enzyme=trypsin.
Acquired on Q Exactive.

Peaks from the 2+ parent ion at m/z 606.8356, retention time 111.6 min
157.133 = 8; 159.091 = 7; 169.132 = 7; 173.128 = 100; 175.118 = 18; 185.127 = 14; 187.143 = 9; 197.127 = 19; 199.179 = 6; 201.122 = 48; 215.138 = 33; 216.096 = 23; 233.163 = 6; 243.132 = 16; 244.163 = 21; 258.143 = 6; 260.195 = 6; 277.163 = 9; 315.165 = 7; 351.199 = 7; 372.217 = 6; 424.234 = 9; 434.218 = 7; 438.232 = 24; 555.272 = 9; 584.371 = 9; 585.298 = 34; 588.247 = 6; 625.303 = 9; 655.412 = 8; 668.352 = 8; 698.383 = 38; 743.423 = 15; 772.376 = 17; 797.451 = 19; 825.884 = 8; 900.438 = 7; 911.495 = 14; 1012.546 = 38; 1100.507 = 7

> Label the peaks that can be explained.
351.199: y3+ +GFK, 438.232: y4+ +S, 585.298: y5+ +F, 698.383: y6+ +L, 797.451: y7+ +V, 911.495: y8+ +N, 1012.546: y9+ +T, 201.122: b2+ +SL, 173.128: a2+, 187.143: int LT-CO, 197.127: int LT-H2O, 215.138: int LT, 216.096: int TN, 315.165: int TNV

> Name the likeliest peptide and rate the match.
1. SLTNVLFSGFK | 0.99

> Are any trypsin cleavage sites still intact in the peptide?
No.

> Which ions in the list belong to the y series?
y3, y4, y5, y6, y7, y8 and y9.

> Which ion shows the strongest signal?
That peak, m/z 173.128, is a2+: the first 2 residues (SL), charge 1+, minus CO.